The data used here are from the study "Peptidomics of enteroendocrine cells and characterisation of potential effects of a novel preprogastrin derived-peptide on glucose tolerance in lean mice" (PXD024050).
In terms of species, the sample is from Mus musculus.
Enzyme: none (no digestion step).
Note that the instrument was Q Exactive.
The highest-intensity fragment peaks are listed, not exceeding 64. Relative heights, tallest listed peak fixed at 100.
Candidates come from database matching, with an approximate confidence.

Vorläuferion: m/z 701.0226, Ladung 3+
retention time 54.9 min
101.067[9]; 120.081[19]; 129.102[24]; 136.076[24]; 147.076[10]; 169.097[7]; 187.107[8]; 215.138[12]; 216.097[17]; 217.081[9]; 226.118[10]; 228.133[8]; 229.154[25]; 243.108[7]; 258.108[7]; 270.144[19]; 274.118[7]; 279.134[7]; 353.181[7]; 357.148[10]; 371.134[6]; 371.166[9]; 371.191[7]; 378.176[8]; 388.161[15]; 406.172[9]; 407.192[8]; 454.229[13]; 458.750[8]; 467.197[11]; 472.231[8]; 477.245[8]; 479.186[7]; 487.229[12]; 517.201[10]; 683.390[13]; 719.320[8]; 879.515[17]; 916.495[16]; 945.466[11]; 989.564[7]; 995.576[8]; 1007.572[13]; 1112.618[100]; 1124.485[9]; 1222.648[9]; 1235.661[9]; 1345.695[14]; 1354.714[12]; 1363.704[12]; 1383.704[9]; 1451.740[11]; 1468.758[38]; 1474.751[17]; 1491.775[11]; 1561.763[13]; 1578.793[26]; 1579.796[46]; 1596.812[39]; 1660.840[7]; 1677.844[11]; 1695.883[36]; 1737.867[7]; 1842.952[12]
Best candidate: GGGSFVQNNQPVGLRGGGGKQS
Posterior probability: 0.90
Modifications: none
Bonds covered: 7 of 21
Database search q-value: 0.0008
Protein: Kinesin-1 heavy chain (Kif5b, Q61768)
Position in protein: 942-963
Species: Mus musculus
Observed mass: 2100.046 Da
Stretches of unproven order: G1-S4, N9-Q10, P11-V12, G13-S22
Ions assigned: 1112.618: y12; 1579.796: y16-NH3; 1596.812: y16; 1468.758: y15; 1695.883: y17; 1578.793: y16-H2O; 120.081: imm F; 216.097: y2-H2O; 916.495: y10; 388.161: b5-H2O; 1842.952: y18; 487.229: b6-H2O; 1354.714: y14; 1451.740: y15-NH3; 357.148: internal QNN; 226.118: internal QP; 217.081: y2-NH3; 406.172: b5; 228.133: internal VQ; 378.176: a5; 458.750: y10++; 243.108: internal QN